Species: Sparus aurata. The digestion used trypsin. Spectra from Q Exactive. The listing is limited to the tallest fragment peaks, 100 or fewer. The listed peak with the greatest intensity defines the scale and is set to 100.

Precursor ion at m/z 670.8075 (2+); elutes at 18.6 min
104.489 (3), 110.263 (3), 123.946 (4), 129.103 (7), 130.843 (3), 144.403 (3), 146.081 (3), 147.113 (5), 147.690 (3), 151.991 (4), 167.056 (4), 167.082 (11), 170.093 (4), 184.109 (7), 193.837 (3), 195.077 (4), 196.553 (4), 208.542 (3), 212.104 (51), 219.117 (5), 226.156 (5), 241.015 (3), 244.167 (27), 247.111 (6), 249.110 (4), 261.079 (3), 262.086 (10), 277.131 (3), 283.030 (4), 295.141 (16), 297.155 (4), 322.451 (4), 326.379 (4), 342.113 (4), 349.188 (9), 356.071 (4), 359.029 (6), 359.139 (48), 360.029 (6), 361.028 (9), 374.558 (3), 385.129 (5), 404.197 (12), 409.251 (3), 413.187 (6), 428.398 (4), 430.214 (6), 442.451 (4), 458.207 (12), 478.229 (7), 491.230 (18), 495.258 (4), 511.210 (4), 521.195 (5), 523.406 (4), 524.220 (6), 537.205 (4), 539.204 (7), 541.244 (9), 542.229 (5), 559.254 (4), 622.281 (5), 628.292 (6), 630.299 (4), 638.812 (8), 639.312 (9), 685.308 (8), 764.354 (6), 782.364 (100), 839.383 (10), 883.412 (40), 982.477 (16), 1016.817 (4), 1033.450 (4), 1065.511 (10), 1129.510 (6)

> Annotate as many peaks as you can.
147.113 -> y1 +K, 244.167 -> y2 +P, 404.197 -> y3 +C[Carbamidomethyl], 491.230 -> y4 +S, 628.292 -> y5 +H, 685.308 -> y6 +G, 782.364 -> y7 +P, 883.412 -> y8 +T, 982.477 -> y9 +V, 1129.510 -> y10 +M[Oxidation], 622.281 -> y11++ +N, 212.104 -> b2 +PN, 359.139 -> b3 +M[Oxidation], 458.207 -> b4 +V, 559.254 -> b5 +T, 129.103 -> y1-H2O, 226.156 -> y2-H2O, 764.354 -> y7-H2O, 1065.511 -> y10-CH4SO, 195.077 -> b2-NH3, 295.141 -> b3-CH4SO, 342.113 -> b3-NH3, 495.258 -> b5-CH4SO, 541.244 -> b5-H2O, 542.229 -> b5-NH3, 1033.450 -> b10-CH4SO, 184.109 -> a2, 430.214 -> a4, 638.812 -> parent-CH4SO++, 219.117 -> M[Oxidation]V-CO internal, 247.111 -> M[Oxidation]V internal, 262.086 -> NM[Oxidation] internal, 385.129 -> HSC[Carbamidomethyl] internal, 539.204 -> PGHSC[Carbamidomethyl] internal, 639.312 -> parent-CH4SO++ isotope

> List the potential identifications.
PNM[Oxidation]VTPGHSC[Carbamidomethyl]PK [secure]